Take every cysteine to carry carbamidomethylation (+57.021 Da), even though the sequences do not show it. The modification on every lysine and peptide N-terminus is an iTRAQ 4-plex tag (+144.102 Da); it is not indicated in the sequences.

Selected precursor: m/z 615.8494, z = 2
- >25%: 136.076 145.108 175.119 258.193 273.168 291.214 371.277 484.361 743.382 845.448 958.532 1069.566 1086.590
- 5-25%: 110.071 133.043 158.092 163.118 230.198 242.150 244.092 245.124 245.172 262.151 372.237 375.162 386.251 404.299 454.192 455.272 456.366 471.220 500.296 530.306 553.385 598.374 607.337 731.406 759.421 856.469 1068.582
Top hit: QLNDQLISR (confidence 0.98)
Modifications: only the fixed ones
Mass error: -0.6 ppm
Protein match: Trafficking protein particle complex 8 (Trappc8, A0A286YCX6)
Organism: Mus musculus
Neutral mass: 1229.684 Da
Residues whose order the peaks leave open: D4-Q5
Fragment annotation: 145.108 is intact tag | 273.168 is b1 | 175.119 is y1 | 958.532 is y8 | 845.448 is y7 | 743.382 is b5 | 607.337 is parent-17(2+) | 245.172 is a1 | 158.092 is y1-17 | 856.469 is b6 | 262.151 is y2 | 245.124 is y2-17 | 471.220 is internal-LNDQ | 500.296 is b3 | 386.251 is b2 | 731.406 is y6

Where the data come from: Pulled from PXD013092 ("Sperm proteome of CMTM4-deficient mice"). Derived from Mus musculus. Sample details: material: sperm; itraq mix: Cmtm4 knockout and wild type. The proteins had been digested by trypsin. Measured on Q Exactive.